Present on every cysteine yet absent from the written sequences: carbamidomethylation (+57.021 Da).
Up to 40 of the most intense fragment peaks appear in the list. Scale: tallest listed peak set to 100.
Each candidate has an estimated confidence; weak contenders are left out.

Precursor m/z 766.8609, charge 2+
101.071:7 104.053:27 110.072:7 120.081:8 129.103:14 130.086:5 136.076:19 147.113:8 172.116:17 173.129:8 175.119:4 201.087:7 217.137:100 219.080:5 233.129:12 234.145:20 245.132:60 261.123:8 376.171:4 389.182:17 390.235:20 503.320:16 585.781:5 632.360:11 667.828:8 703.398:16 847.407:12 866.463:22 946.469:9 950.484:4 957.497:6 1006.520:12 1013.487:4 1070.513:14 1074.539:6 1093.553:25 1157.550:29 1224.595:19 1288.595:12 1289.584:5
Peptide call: MLMSGM(ox)YAELGVSK
Match probability: 99%
PTMs: oxidation on M6
Matched intensity: 77%
Backbone bonds with an ion: 11 of 13
Organism: Trypanosoma brucei
Precursor neutral mass: 1531.707 Da
Matched peaks: y1 147.113; y2 234.145; y4 390.235; y5 503.320; y6 632.360; y7 703.398; y8 866.463; y9 1013.487; y10 1070.513; y11 1157.550; y12 1288.595; b2 245.132; b3 376.171; y1-18 129.103; y1-17 130.086; y10-64 1006.520; y11-64 1093.553; y12-64 1224.595; a2 217.137; int. AE 201.087; int. MS 219.080; immonium M 104.053; immonium Y 136.076

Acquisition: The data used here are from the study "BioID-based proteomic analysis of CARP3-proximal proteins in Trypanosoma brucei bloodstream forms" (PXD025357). The sample material stems from Trypanosoma brucei. Digestion protease: trypsin. These spectra were measured on Q Exactive. The software merged each recognised isotope cluster into one peak at charge 1.